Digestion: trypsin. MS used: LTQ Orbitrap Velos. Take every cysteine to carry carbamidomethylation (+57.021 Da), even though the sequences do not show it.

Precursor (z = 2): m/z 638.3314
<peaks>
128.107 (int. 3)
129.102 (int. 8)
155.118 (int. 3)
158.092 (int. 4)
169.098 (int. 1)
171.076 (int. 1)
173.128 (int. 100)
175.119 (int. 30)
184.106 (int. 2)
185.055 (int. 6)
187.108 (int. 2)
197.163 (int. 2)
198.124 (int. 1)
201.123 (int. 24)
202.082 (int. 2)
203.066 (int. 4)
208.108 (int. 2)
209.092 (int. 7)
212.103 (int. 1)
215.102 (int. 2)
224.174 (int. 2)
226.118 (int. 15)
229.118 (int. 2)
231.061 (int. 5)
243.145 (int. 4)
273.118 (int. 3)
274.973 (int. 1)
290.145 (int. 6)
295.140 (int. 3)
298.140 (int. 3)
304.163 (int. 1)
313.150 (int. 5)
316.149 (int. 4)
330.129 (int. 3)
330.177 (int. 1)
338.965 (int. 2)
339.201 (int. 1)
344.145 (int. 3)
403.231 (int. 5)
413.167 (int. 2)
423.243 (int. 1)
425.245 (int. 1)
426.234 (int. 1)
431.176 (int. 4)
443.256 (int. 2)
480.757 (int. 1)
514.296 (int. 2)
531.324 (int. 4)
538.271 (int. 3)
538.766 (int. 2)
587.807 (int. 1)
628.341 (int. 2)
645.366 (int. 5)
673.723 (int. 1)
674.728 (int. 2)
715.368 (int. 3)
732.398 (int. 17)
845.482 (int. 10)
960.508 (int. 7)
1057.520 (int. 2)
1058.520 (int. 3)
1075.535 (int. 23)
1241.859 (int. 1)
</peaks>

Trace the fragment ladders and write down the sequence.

A neutral mass of 1274.648 Da follows from the precursor at m/z 638.3314 with charge 2+.

Series: y; read from: C-terminus; start: water plus a proton (19.018):
y1 175.119: +156.101 = R
y2 290.145: +115.026 = D
y3 403.231: +113.086 = L/I
y4 531.324: +128.093 = K
y5 645.366: +114.042 = N
y6 732.398: +87.032 = S
y7 845.482: +113.084 = L/I
y8 960.508: +115.026 = D
y9 1075.535: +115.027 = D
Gap from the last y ion to MH+: 200.12 = perhaps L/I + S, or T + V (order unknown)

The b series goes from the N-terminus, and its starting value is a proton (1.007):
b2 201.123: +200.116 = perhaps L/I + S, or T + V (order unknown)
b3 316.149: +115.026 = D
b4 431.176: +115.027 = D

So far the sequence reads [gap 200.116]DDLSNKLDR, with masses in place of the unread parts. L = Leu or Ile.

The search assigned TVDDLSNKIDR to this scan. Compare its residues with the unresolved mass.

- TV: calculated 200.116, observed 200.116
Calculated mass 1274.647 Da; observed 1274.648 Da.

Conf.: 99%
Fragment ions: 158.092 y_1-NH3, 173.128 a_2, 175.119 y_1, 187.108 internal VD-CO, 201.123 b_2, 202.082 internal SN, 203.066 internal DD-CO, 215.102 internal VD, 229.118 internal DL, 231.061 internal DD, 243.145 internal NK, 273.118 y_2-NH3, 290.145 y_2, 298.140 b_3-H2O, 316.149 b_3, 330.129 internal VDD, 330.177 internal SNK, 344.145 internal DDL, 403.231 y_3, 413.167 b_4-H2O, 423.243 y_7++, 431.176 b_4, 480.757 y_8++, 514.296 y_4-NH3, 531.324 y_4, 538.271 y_9++, 587.807 y_10++, 628.341 y_5-NH3, 645.366 y_5, 715.368 y_6-NH3, 732.398 y_6, 845.482 y_7, 960.508 y_8, 1057.520 y_9-H2O, 1058.520 y_9-H2O isotope, 1075.535 y_9